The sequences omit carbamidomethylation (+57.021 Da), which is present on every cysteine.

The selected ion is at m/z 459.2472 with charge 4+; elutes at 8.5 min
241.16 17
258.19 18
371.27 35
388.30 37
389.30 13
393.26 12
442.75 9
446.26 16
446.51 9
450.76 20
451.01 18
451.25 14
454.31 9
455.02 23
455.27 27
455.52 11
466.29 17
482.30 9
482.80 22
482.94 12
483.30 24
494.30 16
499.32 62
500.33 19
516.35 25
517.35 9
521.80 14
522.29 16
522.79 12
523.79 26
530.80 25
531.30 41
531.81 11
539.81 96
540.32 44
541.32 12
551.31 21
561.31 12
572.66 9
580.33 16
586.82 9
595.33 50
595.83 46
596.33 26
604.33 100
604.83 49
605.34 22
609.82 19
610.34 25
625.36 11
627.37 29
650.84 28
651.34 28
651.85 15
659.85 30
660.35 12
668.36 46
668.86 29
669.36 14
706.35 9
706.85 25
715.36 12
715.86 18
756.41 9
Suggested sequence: TRLQQENERKGTARF, 99%
Modifications: none
Precursor mass error: -0.5 ppm
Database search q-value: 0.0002
Organism: Homo sapiens
Peak annotations: b2 at 258.19, b3 at 371.27, y3 at 393.26, y4 at 494.30, b4 at 499.32, y9^2 at 539.81, y5 at 551.31, y10^2 at 604.33, b5 at 627.37, y11^2 at 668.36, b6 at 756.41

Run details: Taxonomy: Homo sapiens. Recorded for this sample: material: neural retina; clinical group: healthy (no visual impairment). The protein sample was treated with chymotrypsin for digestion. Measurements were performed with timsTOF Pro 2 as the instrument. Fragment m/z values are accurate only to about 0.5.